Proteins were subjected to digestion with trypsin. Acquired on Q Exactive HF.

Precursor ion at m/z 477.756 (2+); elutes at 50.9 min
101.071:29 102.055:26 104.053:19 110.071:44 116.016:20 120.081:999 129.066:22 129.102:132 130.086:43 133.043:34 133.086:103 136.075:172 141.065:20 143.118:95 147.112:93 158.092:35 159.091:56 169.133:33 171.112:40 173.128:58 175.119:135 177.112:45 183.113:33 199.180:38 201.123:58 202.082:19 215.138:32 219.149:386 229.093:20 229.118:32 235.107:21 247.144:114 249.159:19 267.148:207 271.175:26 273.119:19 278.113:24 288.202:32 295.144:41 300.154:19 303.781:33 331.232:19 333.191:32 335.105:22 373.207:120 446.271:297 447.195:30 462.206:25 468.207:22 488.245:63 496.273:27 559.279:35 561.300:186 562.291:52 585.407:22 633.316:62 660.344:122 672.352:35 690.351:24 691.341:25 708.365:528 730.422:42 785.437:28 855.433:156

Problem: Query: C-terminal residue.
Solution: Arginine, symbol R.

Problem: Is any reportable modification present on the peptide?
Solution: No.

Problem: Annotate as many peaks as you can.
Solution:
- y1, 175.119
- y2, 288.202
- y4, 446.271
- y5, 561.300
- y6, 708.365
- y7, 855.433
- b2, 247.144
- y1-NH3, 158.092
- y2-NH3, 271.175
- y6-H2O, 690.351
- y6-NH3, 691.341
- a2, 219.149
- int TL, 215.138
- int FF-CO, 267.148
- int FF, 295.144
- Imm-F, 120.081

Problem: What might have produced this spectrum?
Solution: VFFDGTLR
How sure: very high

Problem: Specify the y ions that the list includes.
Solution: y1, y2, y4, y5, y6 and y7.